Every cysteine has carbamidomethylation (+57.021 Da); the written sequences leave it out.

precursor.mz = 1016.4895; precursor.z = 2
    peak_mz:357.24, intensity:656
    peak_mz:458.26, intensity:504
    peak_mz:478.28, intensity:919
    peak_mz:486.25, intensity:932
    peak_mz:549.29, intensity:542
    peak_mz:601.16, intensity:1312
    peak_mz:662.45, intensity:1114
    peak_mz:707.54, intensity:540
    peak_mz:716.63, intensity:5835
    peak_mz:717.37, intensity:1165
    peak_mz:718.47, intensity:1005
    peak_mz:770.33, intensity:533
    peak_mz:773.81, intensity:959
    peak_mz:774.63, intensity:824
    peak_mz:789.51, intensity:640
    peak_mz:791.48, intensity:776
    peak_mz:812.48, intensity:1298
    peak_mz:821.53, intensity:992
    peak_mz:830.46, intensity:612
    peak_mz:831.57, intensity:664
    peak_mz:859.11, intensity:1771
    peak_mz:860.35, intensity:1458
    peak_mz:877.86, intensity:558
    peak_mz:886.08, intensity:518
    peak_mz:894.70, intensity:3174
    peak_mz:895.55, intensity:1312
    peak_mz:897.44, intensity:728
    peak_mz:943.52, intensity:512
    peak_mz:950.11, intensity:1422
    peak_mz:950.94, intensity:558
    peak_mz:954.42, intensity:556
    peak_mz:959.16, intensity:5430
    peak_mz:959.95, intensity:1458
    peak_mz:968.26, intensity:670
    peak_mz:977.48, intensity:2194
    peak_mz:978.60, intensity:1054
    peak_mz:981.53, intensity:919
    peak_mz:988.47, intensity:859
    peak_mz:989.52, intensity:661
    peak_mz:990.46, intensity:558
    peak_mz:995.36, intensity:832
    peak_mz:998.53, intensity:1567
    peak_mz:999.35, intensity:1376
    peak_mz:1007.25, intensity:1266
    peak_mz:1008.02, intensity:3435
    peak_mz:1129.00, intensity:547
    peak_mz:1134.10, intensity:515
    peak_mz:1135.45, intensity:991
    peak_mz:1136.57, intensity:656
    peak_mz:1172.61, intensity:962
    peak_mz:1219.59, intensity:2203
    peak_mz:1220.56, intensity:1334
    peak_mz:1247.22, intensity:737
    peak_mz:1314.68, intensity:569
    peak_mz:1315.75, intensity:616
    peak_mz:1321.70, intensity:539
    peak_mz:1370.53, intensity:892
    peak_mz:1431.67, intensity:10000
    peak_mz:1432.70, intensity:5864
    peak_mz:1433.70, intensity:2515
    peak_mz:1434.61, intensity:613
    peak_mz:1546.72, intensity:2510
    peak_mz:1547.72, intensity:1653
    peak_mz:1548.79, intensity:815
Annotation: {"478.28": "y4", "549.29": "y5", "662.45": "y6", "791.48": "y7", "977.48": "y8", "1219.59": "y10", "1431.67": "y12", "716.63": "y12++", "1546.72": "y13", "773.81": "y13++", "830.46": "y14++", "859.11": "y15++", "894.70": "y16++", "959.16": "y17++", "486.25": "b5", "601.16": "b6", "1370.53": "b12", "943.52": "b17++", "950.11": "y17-H2O++", "458.26": "a5", "821.53": "b15++ or y14-H2O++", "1007.25": "parent-H2O++", "978.60": "y8 13C", "1220.56": "y10 13C", "1432.70": "y12 13C", "1547.72": "y13 13C"}
Rank 1: DEAGIDPDNKWELASMLK - high
Mods: none | Calculated monoisotopic mass: 2030.9619 Da | Matched intensity: 61% | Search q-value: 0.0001 | Measured neutral mass: 2030.964 Da

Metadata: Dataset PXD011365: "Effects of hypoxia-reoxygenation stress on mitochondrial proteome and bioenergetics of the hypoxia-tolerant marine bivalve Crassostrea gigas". Sampled organism(s): Magallana gigas. Experimental condition: material: gill mitochondria; extract: phosphoprotein-enriched mitochondrial proteins. Protein digestion was performed with trypsin. MS2 resolution: low (0.5 m/z tolerance).